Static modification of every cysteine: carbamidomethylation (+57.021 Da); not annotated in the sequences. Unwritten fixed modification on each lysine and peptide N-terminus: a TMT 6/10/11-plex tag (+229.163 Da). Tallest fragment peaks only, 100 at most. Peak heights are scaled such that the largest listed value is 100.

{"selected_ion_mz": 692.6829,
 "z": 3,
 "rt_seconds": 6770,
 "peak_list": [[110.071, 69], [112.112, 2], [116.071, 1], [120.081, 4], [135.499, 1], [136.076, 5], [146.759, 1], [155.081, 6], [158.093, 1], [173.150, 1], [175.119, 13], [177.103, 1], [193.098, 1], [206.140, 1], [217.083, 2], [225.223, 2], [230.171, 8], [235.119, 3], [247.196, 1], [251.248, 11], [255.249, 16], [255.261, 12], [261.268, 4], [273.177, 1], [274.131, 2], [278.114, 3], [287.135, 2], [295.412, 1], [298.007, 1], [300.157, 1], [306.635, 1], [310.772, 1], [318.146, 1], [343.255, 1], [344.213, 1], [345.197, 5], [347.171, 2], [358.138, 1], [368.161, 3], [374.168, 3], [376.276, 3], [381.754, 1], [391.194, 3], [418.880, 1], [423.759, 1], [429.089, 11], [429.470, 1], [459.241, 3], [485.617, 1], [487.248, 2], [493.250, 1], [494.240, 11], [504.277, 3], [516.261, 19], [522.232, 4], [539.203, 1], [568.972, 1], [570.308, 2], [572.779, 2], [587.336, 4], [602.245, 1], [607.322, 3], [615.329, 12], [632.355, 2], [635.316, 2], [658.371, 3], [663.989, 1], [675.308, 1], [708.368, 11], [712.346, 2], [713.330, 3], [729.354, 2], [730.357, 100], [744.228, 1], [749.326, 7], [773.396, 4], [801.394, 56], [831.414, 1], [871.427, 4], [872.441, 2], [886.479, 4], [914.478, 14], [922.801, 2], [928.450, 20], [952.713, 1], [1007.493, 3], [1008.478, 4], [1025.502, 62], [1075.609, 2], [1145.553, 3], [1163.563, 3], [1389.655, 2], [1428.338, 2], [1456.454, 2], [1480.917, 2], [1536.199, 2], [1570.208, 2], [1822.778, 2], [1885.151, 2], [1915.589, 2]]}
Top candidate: DNGVDAIHPGYGFLSER (confidence 99%)
PTMs: only the fixed ones | Formula: C89[13C]4H139N24[15N]O29 | Theoretical neutral mass: 2075.0275 Da | Error: -0.3 ppm | Share of listed intensity explained: 74% | Cleavages seen: 14 of 16 | Precursor neutral mass: 2075.027 Da | Residues the ladder does not order: G12-F13, S15-E16
Fragment ions: 175.119 y1, 391.194 y3, 504.277 y4, 708.368 y6, 871.427 y7, 928.450 y8, 1025.502 y9, 345.197 b1, 459.241 b2, 516.261 b3, 615.329 b4, 730.357 b5, 801.394 b6, 914.478 b7, 158.093 y1-NH3, 287.135 y2-NH3, 374.168 y3-NH3, 487.248 y4-NH3, 1007.493 y9-H2O, 1008.478 y9-NH3, 572.779 y10-H2O++, 712.346 b5-H2O, 713.330 b5-NH3, 587.336 a4, 773.396 a6, 886.479 a7, 155.081 internal PG, 217.083 internal SE, 235.119 internal HP, 278.114 internal GYG, 300.157 internal DAI, 318.146 internal PGY, 368.161 internal YGF, 522.232 internal PGYGF, 635.316 internal PGYGFL, 110.071 immonium H, 120.081 immonium F, 136.076 immonium Y, 230.171 whole tag

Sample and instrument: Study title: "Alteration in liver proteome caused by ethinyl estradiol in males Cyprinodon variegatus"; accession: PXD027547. Biological source: Cyprinodon variegatus. Recorded for this sample: run type: fraction series; material: liver; sex: male; TMT mix: 5 ethinyl estradiol 100 ng/L pools and 5 solvent control (DMSO) pools; time: 7 days exposure. Cleaved with trypsin. Run on LTQ Orbitrap Elite.